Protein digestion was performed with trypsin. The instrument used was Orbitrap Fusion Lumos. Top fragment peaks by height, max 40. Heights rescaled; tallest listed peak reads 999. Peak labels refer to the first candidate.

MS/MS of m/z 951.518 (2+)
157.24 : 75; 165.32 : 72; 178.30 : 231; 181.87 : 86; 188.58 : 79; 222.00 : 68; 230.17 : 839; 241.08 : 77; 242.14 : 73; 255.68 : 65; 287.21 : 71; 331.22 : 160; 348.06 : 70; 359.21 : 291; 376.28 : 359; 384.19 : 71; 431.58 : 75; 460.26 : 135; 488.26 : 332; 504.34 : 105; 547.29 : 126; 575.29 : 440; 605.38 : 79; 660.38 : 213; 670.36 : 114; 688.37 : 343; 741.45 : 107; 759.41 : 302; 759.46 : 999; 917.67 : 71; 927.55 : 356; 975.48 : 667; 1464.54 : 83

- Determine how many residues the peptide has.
  The peptide has 14 residues.

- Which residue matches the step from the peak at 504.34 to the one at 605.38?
  Delta = 101.04; match: threonine (T) (residue mass 101.05).

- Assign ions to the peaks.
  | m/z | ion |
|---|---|
| 376.28 | y1 +K[+229.1629] |
| 504.34 | y2 +Q |
| 605.38 | y3 +T |
| 759.46 | y5 +PG |
| 927.55 | y7 +PA |
| 359.21 | b1 +[+229.1629]-E |
| 488.26 | b2 +E |
| 575.29 | b3 +S |
| 688.37 | b4 +L |
| 759.41 | b5 +A |
| 975.48 | b7 +TD |
| 741.45 | y5-H2O |
| 670.36 | b4-H2O |
| 331.22 | a1 |
| 460.26 | a2 |
| 547.29 | a3 |
| 660.38 | a4 |
| 384.19 | internal PGTQ |
| 230.17 | cleaved tag |

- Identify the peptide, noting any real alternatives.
  [+229.1629]-EESLATDPAPGTQK[+229.1629]
Confidence in the match: 99%

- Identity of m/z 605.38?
  m/z 605.38 is due to y3, that is, the last 3 residues (TQK), charge 1+.

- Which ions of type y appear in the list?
  y1, y2, y3, y5 and y7.

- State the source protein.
  Isoform 7 of PALM2-AKAP2 fusion protein (Pakap, O54931-7), residues 353 to 366.